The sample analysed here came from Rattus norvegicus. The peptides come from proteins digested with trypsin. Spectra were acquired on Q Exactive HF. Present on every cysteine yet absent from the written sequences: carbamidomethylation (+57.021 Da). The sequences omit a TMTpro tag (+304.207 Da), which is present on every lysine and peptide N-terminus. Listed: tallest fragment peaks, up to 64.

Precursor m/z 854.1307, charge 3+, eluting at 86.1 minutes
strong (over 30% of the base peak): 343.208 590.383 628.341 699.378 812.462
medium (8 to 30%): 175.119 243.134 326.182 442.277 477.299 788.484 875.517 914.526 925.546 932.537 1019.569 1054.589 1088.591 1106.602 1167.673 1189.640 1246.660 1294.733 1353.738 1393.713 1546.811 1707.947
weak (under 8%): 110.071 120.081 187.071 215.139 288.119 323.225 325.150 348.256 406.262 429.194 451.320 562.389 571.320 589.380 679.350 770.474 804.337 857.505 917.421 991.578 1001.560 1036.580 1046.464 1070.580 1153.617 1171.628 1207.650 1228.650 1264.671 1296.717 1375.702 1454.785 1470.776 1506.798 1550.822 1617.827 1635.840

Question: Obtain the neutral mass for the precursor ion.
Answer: 2559.370 Da, i.e. (m/z − 1.00728) × 3.

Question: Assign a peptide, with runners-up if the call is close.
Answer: TALPTSGSSTGELELLAGEVPAR (confidence 99%)

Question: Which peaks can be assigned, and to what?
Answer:
175.12 y1
343.21 y3
442.28 y4
571.32 y5
628.34 y6
699.38 y7
812.46 y8
925.55 y9
1054.59 y10
1167.67 y11
1296.72 y12
1353.74 y13
1454.79 y14
406.26 b1
477.30 b2
590.38 b3
788.48 b5
875.52 b6
932.54 b7
1019.57 b8
1106.60 b9
1207.65 b10
1264.67 b11
1393.71 b12
1506.80 b13
1635.84 b14
326.18 y3-NH3
1036.58 y10-H2O
770.47 b5-H2O
857.51 b6-H2O
914.53 b7-H2O
1001.56 b8-H2O
1088.59 b9-H2O
1189.64 b10-H2O
1246.66 b11-H2O
1375.70 b12-H2O
1617.83 b14-H2O
562.39 a3
991.58 a8
187.07 int GE
215.14 int EL-CO
243.13 int EL
288.12 int TGE

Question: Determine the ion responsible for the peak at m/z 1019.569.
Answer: Identity of m/z 1019.569: b8 - the first 8 residues (TALPTSGS), charge 1+.

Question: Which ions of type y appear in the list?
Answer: y1, y3, y4, y5, y6, y7, y8, y9, y10, y11, y12, y13 and y14.

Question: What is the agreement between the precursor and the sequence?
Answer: Calculation gives m/z 854.1312, hence an error of -0.5 ppm.

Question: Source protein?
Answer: Epsin-1 (Epn1, O88339), residues 411 to 433.